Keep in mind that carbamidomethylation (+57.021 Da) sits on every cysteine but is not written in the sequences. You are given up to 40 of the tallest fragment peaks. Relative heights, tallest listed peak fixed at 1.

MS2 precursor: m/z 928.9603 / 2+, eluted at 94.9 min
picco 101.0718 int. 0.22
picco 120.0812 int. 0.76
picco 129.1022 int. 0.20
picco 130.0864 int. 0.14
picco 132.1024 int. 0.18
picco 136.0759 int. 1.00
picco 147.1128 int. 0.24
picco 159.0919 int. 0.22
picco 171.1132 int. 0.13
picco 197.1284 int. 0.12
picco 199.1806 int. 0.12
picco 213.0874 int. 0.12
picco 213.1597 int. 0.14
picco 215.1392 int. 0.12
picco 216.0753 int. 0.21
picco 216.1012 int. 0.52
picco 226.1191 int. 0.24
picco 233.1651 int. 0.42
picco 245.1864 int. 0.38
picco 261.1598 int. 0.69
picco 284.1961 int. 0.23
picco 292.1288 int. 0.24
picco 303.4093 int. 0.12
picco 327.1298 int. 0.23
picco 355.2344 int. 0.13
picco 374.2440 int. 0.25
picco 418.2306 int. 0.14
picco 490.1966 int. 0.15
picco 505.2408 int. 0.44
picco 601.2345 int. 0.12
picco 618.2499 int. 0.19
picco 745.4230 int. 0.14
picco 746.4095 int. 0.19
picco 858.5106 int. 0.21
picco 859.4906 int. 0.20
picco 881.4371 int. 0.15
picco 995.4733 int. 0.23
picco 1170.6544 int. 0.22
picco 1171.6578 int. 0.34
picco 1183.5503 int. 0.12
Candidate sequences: {"FLLYTNENPDNYQLI": "fairly confident, 90%"}
Precursor mass error: +3.7 ppm | Explained intensity: 49% | Bond coverage: 6 of 14 | Termini: one end was not made by the enzyme | Order not shown by the fragments: F1-L2, Y4-E7, P9-Q13
Fragment ions: 136.0759 -> Y immonium | 120.0812 -> F immonium | 261.1598 -> b2 | 233.1651 -> a2 | 245.1864 -> y2 | 374.2440 -> b3 | 327.1298 -> internal-NPD | 995.4733 -> b8 | 101.0718 -> Q immonium | 618.2499 -> internal-PDNYQ | 132.1024 -> y1 | 881.4371 -> b7 | 490.1966 -> internal-PDNY | 355.2344 -> y3-H2O

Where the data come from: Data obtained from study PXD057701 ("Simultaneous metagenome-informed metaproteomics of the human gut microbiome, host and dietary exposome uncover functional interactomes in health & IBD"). Species listed for the study: Homo sapiens and Mus musculus. Protease: trypsin. The spectra were recorded with HCD fragmentation.